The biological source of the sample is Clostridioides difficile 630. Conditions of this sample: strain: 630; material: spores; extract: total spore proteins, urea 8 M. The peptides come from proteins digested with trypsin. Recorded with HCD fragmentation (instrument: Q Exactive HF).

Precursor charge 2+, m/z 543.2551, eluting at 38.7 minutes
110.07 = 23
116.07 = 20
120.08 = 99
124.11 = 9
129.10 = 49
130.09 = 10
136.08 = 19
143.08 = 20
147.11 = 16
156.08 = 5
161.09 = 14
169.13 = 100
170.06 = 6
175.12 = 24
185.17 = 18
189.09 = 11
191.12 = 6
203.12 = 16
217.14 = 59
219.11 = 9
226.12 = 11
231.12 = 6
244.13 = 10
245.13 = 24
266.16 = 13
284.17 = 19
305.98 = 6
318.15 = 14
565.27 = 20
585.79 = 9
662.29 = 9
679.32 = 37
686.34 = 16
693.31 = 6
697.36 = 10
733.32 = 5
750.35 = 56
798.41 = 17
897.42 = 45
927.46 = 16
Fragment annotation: 120.08 immonium F, 161.09 a2, 175.12 y1, 189.09 b2, 318.15 b3-H2O, 565.27 y4, 662.29 y5-NH3, 679.32 y5, 733.32 y6-NH3, 750.35 y6, 897.42 y7
Call: STFANFQDR
Confidence: 99%
Elemental formula: C47H68N14O16 | Calculated mass: 1084.4938 Da | Cleavages seen: 5 of 8 | Cleavage: one end was not made by the enzyme | Residues the ladder does not order: S1-T2, F6-D8